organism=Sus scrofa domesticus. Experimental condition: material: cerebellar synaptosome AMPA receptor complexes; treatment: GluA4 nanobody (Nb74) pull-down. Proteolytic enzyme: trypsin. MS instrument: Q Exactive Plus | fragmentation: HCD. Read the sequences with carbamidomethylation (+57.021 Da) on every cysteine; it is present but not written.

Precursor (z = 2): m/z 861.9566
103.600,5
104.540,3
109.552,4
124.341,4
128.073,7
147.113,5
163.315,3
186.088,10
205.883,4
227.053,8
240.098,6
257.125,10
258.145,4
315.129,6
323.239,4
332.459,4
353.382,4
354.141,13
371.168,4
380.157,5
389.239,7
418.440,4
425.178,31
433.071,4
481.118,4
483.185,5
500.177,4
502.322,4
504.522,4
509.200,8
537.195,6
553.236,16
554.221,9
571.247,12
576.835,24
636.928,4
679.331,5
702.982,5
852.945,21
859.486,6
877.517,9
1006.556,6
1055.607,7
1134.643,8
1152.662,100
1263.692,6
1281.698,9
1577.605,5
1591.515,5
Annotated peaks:
m/z 147.113: y1 +K
m/z 389.239: y3 +LE
m/z 502.322: y4 +L
m/z 859.486: y7 +QQT
m/z 1055.607: y9 +PV
m/z 1152.662: y10 +P
m/z 576.835: y10 2+
m/z 1281.698: y11 +E
m/z 186.088: b2 +QG
m/z 257.125: b3 +A
m/z 371.168: b4 +N
m/z 571.247: b6 +AE
m/z 258.145: y2-H2O
m/z 1134.643: y10-H2O
m/z 1263.692: y11-H2O
m/z 240.098: b3-NH3
m/z 354.141: b4-NH3
m/z 425.178: b5-NH3
m/z 553.236: b6-H2O
m/z 554.221: b6-NH3
m/z 852.945: precursor-H2O 2+
m/z 315.129: int(NAE)
Possible sequences:
#1 QGANAEPPVQQTLLEK (confidence 99%)
Modifications: none
Chemical formula: C74H123N21O26
Explained intensity: 71%
Cleavages seen: 10 of 15